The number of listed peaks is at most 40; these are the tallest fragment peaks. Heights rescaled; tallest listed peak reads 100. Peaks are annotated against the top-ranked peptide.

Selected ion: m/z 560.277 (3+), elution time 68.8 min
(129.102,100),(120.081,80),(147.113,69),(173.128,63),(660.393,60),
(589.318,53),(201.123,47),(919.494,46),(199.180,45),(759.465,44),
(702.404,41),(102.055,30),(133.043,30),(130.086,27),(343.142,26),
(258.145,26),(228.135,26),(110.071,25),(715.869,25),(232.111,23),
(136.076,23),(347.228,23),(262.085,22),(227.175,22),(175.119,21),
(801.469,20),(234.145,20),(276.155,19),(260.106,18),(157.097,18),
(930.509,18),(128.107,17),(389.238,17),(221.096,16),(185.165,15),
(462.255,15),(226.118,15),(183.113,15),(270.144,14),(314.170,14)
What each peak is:
- 147.113: y1 +K
- 276.155: y2 +E
- 389.238: y3 +I
- 589.318: y5 +AE
- 702.404: y6 +I
- 801.469: y7 +V
- 930.509: y8 +E
- 715.869: y13++
- 129.102: y1-H2O
- 130.086: y1-NH3
- 258.145: y2-H2O
- 221.096: a2
- 314.170: internal IAE
- 102.055: E immonium
Plausible peptides:
1. M[Oxidation]TGEEGKEVIAEIEK	almost certain
Modified residues: oxidation on M1; Monoisotopic mass: 1677.8131 Da; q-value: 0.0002; Protein: Telomere-associated protein RIF1 (Rif1, Q6PR54); Protein's organism: Mus musculus; Precursor neutral mass: 1677.809 Da

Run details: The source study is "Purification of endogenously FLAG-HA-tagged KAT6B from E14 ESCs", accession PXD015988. Source organism: Mus musculus. Recorded for this sample: strain: E14 embryonic stem cells; material: nuclear extract; genotype: endogenous N-terminal FLAG-HA-tagged Kat6b; treatment: FLAG affinity purification, bait KAT6B; extract: anti-FLAG pull-down eluate, in-gel trypsin digest. For digestion, trypsin was used. The spectra come from Orbitrap Fusion Lumos, and fragmentation was by HCD.